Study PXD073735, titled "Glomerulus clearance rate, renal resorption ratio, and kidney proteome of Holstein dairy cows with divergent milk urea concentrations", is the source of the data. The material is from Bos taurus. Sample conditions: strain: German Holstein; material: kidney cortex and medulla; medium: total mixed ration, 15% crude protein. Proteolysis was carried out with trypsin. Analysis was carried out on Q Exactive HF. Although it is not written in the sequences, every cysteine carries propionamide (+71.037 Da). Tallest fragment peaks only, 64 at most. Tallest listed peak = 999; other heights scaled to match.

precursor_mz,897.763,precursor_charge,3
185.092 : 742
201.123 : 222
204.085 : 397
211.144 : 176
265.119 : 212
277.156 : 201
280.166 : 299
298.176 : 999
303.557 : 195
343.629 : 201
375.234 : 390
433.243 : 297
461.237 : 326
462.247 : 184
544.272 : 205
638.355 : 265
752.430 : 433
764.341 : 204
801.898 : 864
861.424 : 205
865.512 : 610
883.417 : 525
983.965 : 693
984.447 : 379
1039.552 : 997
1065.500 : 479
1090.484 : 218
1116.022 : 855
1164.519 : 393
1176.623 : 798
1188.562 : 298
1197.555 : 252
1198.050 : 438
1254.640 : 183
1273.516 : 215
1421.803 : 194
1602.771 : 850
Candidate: SPLYTYSNYPDDVHCLYTITVR
ID confidence: confident
PTMs: only the fixed ones
Formula: C122H179N29O38S
Explained intensity: 70%
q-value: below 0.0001
Protein's organism: Bos taurus
Precursor neutral mass: 2690.267 Da
Identified fragments:
- b2, 185.092
- TV internal, 201.123
- PL internal, 211.144
- YT internal, 265.119
- LY internal, 277.156
- b3-H2O, 280.166
- b3, 298.176
- y3, 375.234
- a4, 433.243
- b4, 461.237
- b5-H2O, 544.272
- y6, 752.430
- y13^2, 801.898
- y7, 865.512
- y16^2, 983.965
- y8, 1039.552
- y17^2, 1065.500
- y18^2, 1116.022
- y9, 1176.623
- y19-H2O^2, 1188.562
- y19^2, 1197.555
- y19^2+i, 1198.050